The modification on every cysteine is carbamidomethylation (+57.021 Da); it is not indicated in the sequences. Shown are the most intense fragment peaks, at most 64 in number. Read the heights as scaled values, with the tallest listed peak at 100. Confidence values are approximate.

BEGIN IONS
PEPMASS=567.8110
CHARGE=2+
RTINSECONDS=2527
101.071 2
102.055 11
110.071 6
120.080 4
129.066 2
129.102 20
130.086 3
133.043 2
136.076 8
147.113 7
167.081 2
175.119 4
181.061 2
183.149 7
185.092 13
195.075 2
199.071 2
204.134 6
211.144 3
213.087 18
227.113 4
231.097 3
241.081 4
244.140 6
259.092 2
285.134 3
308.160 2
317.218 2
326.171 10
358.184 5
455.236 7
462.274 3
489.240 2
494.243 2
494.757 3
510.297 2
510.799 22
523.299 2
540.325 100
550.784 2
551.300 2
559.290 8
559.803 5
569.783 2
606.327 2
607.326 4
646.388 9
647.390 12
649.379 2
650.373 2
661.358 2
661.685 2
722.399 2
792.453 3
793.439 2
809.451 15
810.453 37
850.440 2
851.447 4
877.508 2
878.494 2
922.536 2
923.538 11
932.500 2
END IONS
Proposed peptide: DPIYSNKLGK, secure
Mods: none
Precursor mass error: -0.6 ppm
Share of listed intensity explained: 27%
Bond coverage: 7 of 9
Neutral mass: 1133.607 Da
Residues the ladder does not order: S5-K7
Matched peaks: y1-H2O (129.102) | y1-NH3 (130.086) | imm(Y) (136.076) | y1 (147.113) | a2 (185.092) | b2-H2O (195.075) | y2 (204.134) | b2 (213.087) | b3-H2O (308.160) | y3 (317.218) | b3 (326.171) | b9(2+) (494.757) | y9(2+) (510.297) | y6 (646.388) | y7 (809.451) | y8 (922.536)

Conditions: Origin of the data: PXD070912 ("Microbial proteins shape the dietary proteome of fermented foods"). Sample conditions: material: tempeh; extract: SDS lysate, S-Trap tryptic peptides. Proteins were proteolysed with trypsin. Mass spectrometer Orbitrap Exploris 480, fragmentation HCD.